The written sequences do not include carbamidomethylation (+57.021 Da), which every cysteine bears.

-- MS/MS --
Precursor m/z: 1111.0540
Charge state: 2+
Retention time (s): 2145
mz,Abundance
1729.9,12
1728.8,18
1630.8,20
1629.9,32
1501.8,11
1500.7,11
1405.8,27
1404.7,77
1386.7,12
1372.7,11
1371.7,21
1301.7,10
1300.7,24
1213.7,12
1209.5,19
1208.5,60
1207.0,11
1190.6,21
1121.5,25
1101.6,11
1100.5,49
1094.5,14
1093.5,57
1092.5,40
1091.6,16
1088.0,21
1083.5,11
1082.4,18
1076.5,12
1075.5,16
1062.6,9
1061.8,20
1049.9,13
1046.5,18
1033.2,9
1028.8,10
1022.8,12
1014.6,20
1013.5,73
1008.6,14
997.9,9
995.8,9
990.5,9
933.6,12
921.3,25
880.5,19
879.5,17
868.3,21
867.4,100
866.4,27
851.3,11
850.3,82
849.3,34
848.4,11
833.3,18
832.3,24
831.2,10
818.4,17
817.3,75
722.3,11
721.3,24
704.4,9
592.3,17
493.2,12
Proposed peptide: VGAAGHVEEASLSPVPEEVSEK
Est. probability: 99%
Modified residues: none
Formula: C95H153N25O36
Error: +1.1 ppm
Neutral mass: 2220.093 Da
Peak assignments:
* 850.3 = b_9
* 1404.7 = b_15
* 817.3 = y_7
* 1013.5 = y_9
* 1208.5 = b_13
* 1100.5 = y_10
* 1629.9 = y_15
* 1405.8 = b_15 13C
* 1121.5 = b_12
* 921.3 = b_10
* 1300.7 = y_12
* 832.3 = b_9-H2O
* 721.3 = b_8
* 1190.6 = b_13-H2O
* 1371.7 = y_13
* 1014.6 = y_9 13C
* 1061.8 = y_21++
* 1209.5 = b_13 13C
* 880.5 = b_18++
* 1728.8 = y_16
* 818.4 = y_7 13C
* 592.3 = b_7
* 1008.6 = b_11
* 1729.9 = y_16 13C
* 933.6 = y_17++
* 493.2 = b_6
* 1386.7 = b_15-H2O
* 1213.7 = y_11
* 1500.7 = y_14
* 1101.6 = y_10 13C
* 851.3 = b_9 13C
* 1372.7 = y_13 13C
* 722.3 = b_8 13C
* 1301.7 = y_12 13C
* 1033.2 = y_20++
* 990.5 = b_11-H2O

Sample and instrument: The sample material stems from Chlamydomonas reinhardtii. Sample details: run type: fraction series; material: whole cells; fraction: 50. The protease used was trypsin. Fragmentation technique: CID. The fragment scans are low resolution (about ±0.5 m/z).